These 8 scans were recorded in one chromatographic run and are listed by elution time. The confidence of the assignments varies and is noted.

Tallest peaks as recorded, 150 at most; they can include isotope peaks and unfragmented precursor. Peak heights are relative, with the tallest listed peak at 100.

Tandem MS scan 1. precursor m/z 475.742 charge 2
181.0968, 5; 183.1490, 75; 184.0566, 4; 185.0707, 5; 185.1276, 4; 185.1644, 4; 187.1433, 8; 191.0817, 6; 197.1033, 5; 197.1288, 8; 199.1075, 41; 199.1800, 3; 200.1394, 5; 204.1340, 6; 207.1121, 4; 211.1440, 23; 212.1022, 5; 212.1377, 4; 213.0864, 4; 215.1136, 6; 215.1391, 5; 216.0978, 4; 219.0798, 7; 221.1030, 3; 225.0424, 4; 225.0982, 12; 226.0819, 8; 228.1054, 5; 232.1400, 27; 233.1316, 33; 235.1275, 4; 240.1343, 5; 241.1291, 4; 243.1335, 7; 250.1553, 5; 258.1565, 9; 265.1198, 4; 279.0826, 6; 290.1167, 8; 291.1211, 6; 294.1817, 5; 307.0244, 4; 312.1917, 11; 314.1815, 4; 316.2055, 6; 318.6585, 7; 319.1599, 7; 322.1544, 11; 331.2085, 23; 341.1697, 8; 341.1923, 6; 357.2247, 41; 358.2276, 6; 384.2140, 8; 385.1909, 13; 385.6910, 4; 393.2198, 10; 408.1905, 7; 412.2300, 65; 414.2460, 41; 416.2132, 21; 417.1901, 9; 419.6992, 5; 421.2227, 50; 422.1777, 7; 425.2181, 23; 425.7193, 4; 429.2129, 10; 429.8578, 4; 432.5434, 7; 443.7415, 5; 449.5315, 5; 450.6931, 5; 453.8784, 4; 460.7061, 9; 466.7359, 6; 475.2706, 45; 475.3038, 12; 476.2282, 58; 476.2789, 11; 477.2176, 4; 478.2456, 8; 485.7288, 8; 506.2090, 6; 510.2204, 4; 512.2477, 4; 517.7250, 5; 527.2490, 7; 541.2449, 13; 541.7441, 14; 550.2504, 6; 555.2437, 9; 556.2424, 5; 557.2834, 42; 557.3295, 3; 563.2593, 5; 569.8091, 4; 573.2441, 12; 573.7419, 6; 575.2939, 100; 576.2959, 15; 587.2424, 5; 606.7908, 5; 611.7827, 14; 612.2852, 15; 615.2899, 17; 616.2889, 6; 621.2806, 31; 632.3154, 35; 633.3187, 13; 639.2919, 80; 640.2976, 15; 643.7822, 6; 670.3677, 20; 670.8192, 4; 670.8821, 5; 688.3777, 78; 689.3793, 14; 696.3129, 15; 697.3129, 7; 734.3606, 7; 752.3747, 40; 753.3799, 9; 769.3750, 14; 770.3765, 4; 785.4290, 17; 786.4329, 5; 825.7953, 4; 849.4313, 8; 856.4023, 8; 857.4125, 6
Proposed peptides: {"TPIW(+31.99)VM(+15.99)R": "good"}
Mods: dioxidation on W4 and oxidation on M6 | Calculated mass: 949.4691 Da | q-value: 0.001 | Precursor neutral mass: 949.469 Da
Fragment assignments: 575.2939 y4-CH4SO; 639.2919 y4; 688.3777 y5-CH4SO; 421.2227 y3; 199.1075 b2; 357.2247 y3-CH4SO; 752.3747 y5; 621.2806 y4-H2O; 425.2181 y6++; 785.4290 y6-CH4SO; 640.2976 y4 iso1; 576.2959 y4-CH4SO iso1; 689.3793 y5-CH4SO iso1; 312.1917 b3; 322.1544 y2; 393.2198 y6-CH4SO++; 258.1565 y2-CH4SO; 753.3799 y5 iso1; 849.4313 y6; 358.2276 y3-CH4SO iso1; 466.7359 p-H2O++; 294.1817 b3-H2O; 443.7415 p-CH4SO++; 181.0968 b2-H2O; 786.4329 y6-CH4SO iso1; 425.7193 y6++ iso1; 512.2477 b4-H2O

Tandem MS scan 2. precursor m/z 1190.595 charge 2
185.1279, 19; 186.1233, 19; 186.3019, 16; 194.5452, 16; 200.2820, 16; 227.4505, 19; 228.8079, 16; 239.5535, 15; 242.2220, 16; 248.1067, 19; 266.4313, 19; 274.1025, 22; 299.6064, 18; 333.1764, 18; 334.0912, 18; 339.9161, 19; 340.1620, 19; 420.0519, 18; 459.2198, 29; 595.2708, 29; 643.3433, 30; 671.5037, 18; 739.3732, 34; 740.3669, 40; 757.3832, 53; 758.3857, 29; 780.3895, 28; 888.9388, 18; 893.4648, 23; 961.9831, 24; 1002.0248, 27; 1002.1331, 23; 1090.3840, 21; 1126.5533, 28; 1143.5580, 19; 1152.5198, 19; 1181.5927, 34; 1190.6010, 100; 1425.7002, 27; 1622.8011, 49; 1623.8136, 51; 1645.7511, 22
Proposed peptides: {"LATGDGKNPTSTNQTLGKDFADK picked at isotope +1": "good"}
Mods: none | Calculated mass: 2378.1714 Da | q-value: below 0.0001 | Precursor neutral mass: 2379.175 Da (M+1 peak)
Fragment assignments: 757.3832 b8; 1623.8136 y15 iso1; 1622.8011 y15; 739.3732 b8-H2O; 643.3433 b7; 595.2708 y5; 758.3857 b8 iso1; 780.3895 y7; 893.4648 y8; 274.1025 int. TGD; 185.1279 b2; 1143.5580 b12; 186.1233 int. GK; 333.1764 y3

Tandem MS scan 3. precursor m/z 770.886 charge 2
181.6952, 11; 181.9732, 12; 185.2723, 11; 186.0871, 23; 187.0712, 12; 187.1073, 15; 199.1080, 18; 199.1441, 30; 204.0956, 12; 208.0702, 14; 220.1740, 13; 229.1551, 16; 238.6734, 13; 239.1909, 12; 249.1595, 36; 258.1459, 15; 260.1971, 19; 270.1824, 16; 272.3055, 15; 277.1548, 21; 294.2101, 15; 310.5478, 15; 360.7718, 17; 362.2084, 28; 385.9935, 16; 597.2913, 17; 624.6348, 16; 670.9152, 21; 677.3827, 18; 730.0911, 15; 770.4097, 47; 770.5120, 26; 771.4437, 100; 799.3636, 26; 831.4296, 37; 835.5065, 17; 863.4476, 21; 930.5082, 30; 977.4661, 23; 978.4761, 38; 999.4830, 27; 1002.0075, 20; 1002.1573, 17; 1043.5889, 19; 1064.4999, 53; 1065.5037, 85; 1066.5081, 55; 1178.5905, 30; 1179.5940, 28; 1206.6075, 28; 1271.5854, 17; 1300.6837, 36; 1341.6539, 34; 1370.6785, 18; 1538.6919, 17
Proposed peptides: {"AVVSNATVW(+15.99)DTFSK": "tentative"}
Precursor neutral mass: 1539.757 Da
Fragment assignments: 999.4830 y8; 799.3636 y6; 1370.6785 y12; 597.2913 y5; 1271.5854 y11; 270.1824 b3

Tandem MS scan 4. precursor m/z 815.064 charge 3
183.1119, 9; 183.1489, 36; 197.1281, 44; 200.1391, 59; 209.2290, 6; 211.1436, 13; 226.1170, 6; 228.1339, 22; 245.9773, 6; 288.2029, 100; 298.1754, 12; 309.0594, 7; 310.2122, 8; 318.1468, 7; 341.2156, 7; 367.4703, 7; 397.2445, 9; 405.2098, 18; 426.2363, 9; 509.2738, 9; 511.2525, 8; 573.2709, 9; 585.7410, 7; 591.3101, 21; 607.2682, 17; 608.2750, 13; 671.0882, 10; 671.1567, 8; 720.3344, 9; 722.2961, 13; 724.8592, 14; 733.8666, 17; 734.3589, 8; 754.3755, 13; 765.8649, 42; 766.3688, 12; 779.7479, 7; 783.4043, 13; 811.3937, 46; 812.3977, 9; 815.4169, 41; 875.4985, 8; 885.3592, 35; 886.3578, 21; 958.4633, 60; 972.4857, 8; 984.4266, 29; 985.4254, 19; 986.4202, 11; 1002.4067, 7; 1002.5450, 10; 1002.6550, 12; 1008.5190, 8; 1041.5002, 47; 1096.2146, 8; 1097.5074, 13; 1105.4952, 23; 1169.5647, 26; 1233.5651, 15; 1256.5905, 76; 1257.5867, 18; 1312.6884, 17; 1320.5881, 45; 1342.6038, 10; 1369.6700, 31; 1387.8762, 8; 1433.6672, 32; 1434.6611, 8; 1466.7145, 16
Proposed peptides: {"NLLDANKGVYEQIVYDSDTER picked at isotope +1": "good"}
Mods: none | Calculated mass: 2441.1710 Da | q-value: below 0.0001 | Precursor neutral mass: 2442.170 Da (M+1 peak)
Fragment assignments: 958.4633 y16++; 200.1391 a2; 885.3592 y7; 984.4266 y8; 228.1339 b2; 886.3578 y7 iso1; 985.4254 y8 iso1; 405.2098 y3; 607.2682 y5; 608.2750 y5 iso1; 1097.5074 y9; 722.2961 y6; 986.4202 y8 iso2; 509.2738 b5-H2O; 341.2156 b3

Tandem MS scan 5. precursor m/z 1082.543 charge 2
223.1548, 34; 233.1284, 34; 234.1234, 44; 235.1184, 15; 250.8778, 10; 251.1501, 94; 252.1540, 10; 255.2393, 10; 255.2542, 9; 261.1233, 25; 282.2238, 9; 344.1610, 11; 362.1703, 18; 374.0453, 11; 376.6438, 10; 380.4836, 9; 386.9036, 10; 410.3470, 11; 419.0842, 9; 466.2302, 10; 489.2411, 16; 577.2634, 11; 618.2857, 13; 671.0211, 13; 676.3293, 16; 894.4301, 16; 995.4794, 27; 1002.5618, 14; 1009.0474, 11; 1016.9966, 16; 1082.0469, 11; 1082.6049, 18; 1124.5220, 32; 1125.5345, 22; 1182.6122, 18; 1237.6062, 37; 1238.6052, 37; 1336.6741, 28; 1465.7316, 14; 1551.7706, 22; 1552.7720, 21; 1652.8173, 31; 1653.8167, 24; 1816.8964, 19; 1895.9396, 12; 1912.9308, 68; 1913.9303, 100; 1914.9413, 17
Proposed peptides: {"LHPYTSQVLETYLEAAGDR picked at isotope +1": "firm"}
Mods: none | Calculated mass: 2162.0644 Da | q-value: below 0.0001 | Precursor neutral mass: 2163.071 Da (M+1 peak)
Fragment assignments: 1913.9303 y17 iso1; 251.1501 b2; 1912.9308 y17; 1238.6052 y11 iso1; 1237.6062 y11; 233.1284 int. PY-CO; 223.1548 a2; 1124.5220 y10; 1652.8173 y15; 1336.6741 y12; 995.4794 y9; 261.1233 int. PY; 1653.8167 y15 iso1; 1551.7706 y14; 1125.5345 y10 iso1; 1552.7720 y14 iso1; 1816.8964 b16; 362.1703 int. PYT; 1914.9413 y17 iso2; 676.3293 int. PYTSQV; 489.2411 y5; 894.4301 y8; 235.1184 int. HP; 618.2857 y6; 577.2634 int. PYTSQ; 344.1610 int. PYT-H2O; 1082.0469 p++; 252.1540 b2 iso1

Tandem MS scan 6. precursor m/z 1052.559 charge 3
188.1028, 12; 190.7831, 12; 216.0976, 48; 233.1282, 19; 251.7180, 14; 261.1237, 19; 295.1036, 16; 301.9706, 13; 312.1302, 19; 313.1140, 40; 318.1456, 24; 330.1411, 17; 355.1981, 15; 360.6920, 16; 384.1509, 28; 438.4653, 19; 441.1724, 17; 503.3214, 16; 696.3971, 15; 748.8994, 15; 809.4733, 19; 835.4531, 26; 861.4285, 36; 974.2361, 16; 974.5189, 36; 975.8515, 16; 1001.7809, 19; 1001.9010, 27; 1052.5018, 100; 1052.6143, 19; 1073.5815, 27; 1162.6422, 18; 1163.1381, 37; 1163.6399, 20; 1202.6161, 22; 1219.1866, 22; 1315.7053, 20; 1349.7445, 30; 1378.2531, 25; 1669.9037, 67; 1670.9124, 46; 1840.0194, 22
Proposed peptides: {"QSNAGPYISGAVGLGLPEKLEVLGEGDEKVK picked at isotope +1": "good"}
Mods: none | Calculated mass: 3153.6558 Da | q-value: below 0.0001 | Precursor neutral mass: 3154.655 Da (M+1 peak)
Fragment assignments: 1669.9037 y15; 216.0976 b2; 1670.9124 y15 iso1; 313.1140 b3-NH3; 1163.1381 y23++ iso1; 861.4285 y8; 974.5189 y9; 384.1509 b4-NH3; 1073.5815 y10; 835.4531 y15++; 318.1456 int. GPY; 1219.1866 y24++; 1840.0194 y17; 1202.6161 y11; 1163.6399 y23++ iso2; 1315.7053 y12; 233.1282 int. PY-CO; 261.1237 int. PY; 312.1302 b3-H2O; 1162.6422 y23++; 330.1411 b3; 441.1724 b5-NH3; 503.3214 y4; 355.1981 int. PEK; 696.3971 int. PEKLEV; 188.1028 a2

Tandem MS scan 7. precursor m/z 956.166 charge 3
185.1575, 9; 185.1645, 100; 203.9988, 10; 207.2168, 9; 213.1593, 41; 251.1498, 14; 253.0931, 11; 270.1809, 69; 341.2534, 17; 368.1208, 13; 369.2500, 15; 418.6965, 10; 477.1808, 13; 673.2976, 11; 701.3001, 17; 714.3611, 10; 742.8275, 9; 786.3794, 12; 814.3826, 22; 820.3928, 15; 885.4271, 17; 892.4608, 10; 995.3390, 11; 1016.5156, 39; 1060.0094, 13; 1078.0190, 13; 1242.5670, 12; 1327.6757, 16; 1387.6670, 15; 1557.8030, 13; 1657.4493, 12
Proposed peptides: {"VIGVLNM(+15.99)TDVLHAVEELPVHDDHIAL picked at isotope +1": "good"}
Mods: oxidation on M7 | Calculated mass: 2864.4742 Da | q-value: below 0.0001 | Precursor neutral mass: 2865.476 Da (M+1 peak)
Fragment assignments: 185.1645 a2; 270.1809 b3; 213.1593 b2; 1016.5156 y9; 701.3001 int. PVHDDH; 341.2534 a4; 369.2500 b4; 820.3928 y7; 251.1498 int. LH; 368.1208 int. HDD; 1557.8030 y14; 253.0931 int. HD

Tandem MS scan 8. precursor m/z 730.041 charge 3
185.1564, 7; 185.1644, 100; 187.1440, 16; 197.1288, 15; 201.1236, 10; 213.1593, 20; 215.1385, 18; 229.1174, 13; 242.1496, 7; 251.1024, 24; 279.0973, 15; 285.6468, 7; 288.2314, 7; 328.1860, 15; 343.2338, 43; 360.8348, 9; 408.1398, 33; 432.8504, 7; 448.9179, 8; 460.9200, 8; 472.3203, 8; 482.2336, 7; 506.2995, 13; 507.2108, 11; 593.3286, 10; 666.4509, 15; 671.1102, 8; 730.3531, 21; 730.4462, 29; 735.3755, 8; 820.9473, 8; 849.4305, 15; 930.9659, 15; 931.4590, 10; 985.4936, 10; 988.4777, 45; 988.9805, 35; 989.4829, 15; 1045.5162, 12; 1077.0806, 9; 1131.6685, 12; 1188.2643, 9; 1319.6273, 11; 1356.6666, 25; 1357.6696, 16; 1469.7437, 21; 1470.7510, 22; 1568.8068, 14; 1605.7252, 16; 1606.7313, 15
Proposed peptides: {"VIDYEVIEELEQLSYPVK + a sodium ion in place of a proton (+21.982 Da) (site open)": "good"}
Precursor neutral mass: 2187.101 Da
Fragment assignments: 185.1644 a2; 988.4777 y16++; 343.2338 y3; 988.9805 y16++ iso1; 408.1398 int. DYE; 1356.6666 y11; 251.1024 int. SY; 1470.7510 y12 iso1; 1469.7437 y12; 213.1593 b2; 1357.6696 y11 iso1; 930.9659 y15++; 197.1288 int. PV; 328.1860 b3; 279.0973 int. DY; 849.4305 y14++; 989.4829 y16++ iso2; 1568.8068 y13; 506.2995 y4; 229.1174 int. ID; 507.2108 int. DYEV; 985.4936 y8; 593.3286 y5; 201.1236 int. LS; 735.3755 y12++; 242.1496 int. QL

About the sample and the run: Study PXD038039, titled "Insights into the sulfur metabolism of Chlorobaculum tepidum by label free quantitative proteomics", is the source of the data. Biological source: Chlorobaculum tepidum TLS. The digest was prepared with trypsin. These are HCD spectra.